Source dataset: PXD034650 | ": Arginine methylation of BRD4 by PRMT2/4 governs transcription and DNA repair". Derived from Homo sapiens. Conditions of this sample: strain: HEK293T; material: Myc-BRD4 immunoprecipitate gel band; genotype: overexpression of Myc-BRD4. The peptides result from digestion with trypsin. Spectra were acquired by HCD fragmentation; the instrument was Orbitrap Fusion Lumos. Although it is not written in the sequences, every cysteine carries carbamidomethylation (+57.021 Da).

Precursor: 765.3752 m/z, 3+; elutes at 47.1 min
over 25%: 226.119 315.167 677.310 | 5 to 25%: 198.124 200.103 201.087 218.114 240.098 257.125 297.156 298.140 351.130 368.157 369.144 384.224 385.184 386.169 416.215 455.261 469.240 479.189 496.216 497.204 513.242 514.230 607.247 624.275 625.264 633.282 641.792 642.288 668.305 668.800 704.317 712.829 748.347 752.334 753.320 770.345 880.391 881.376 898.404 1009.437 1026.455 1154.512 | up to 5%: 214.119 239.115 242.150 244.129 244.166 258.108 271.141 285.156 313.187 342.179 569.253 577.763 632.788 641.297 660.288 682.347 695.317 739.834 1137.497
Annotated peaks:
315.167 → y3
226.119 → internal PQ
642.288 → b5
257.125 → internal QQ
368.157 → b3-H2O
298.140 → y3-NH3
240.098 → b2-H2O
624.275 → b5-H2O
625.264 → b5-NH3
496.216 → b4-H2O
514.230 → b4
770.345 → b6
200.103 → y2-H2O
898.404 → b7
218.114 → y2
385.184 → internal QQQ
497.204 → b4-NH3
513.242 → internal QQQQ
386.169 → b3
753.320 → b6-NH3
416.215 → y4
1026.455 → b8
369.144 → b3-NH3
881.376 → b7-NH3
752.334 → b6-H2O
201.087 → y2-NH3
1009.437 → b8-NH3
1154.512 → b9
297.156 → y3-H2O
198.124 → internal PQ-CO
880.391 → b7-H2O
469.240 → y5-H2O
313.187 → internal AAAV
1137.497 → b9-NH3
214.119 → internal AAA
242.150 → internal AAV
682.347 → y8-H2O
285.156 → internal AAAA
271.141 → internal QAA
342.179 → internal QAAA
258.108 → b2
244.129 → internal AAT
Possible sequences:
* QEQQQQQQQQAAAVAAAATPQA [confident]
Formula: C93H152N32O36; Calculated mass: 2293.1047 Da; Mass error: -0.4 ppm; Backbone bonds with an ion: 11 of 21; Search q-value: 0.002; Taxon: Homo sapiens